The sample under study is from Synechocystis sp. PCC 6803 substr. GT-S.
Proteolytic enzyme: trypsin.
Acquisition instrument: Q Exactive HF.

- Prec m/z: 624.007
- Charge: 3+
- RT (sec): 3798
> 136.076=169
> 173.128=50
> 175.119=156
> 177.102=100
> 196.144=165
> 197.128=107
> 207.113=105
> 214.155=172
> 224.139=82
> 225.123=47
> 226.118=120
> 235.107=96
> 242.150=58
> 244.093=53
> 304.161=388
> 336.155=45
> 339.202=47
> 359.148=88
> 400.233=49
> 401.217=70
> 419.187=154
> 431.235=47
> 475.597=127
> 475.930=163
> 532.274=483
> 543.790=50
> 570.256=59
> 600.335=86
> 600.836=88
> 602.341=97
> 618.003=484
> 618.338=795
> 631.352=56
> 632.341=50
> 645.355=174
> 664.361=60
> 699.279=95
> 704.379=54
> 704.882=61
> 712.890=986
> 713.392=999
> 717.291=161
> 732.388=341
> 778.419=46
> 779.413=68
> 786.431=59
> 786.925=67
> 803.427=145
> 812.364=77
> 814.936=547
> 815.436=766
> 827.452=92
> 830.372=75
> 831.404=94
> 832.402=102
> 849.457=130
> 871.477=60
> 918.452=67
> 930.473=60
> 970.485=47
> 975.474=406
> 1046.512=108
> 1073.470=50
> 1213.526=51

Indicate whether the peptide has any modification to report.
Modifications to report: none.

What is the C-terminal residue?
R (arginine).

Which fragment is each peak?
y1+ +R = 175.119, y6++ = 401.217, y8++ +VW = 543.790, y9++ +I = 600.335, y10++ +Q = 664.361, y11++ +P = 712.890, y12++ +F = 786.431, y13++ +G = 814.936, y14++ +L = 871.477, b2+ +QL = 242.150, y7-NH3+ = 970.485, y11-NH3++ = 704.379, b2-H2O+ = 224.139, b2-NH3+ = 225.123, a2+ = 214.155, precursor-H2O+++ = 618.003, PQI internal = 339.202, y9++ 13C = 600.836, precursor-H2O+++ 13C = 618.338, y11-NH3++ 13C = 704.882, y11++ 13C = 713.392, y13++ 13C = 815.436

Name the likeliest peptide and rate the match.
#1 QLGFPQIVWQNEVRR (prob. 0.99)

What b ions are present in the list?
b2.

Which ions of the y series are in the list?
y1, y6, y8, y9, y10, y11, y12, y13 and y14.

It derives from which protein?
Phycobilisome rod-core linker polypeptide CpcG (cpcG, P73093), residues 188 to 202.

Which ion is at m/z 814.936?
The peak at m/z 814.936 comes from y13++, that is, the last 13 residues (GFPQIVWQNEVRR), charge 2+.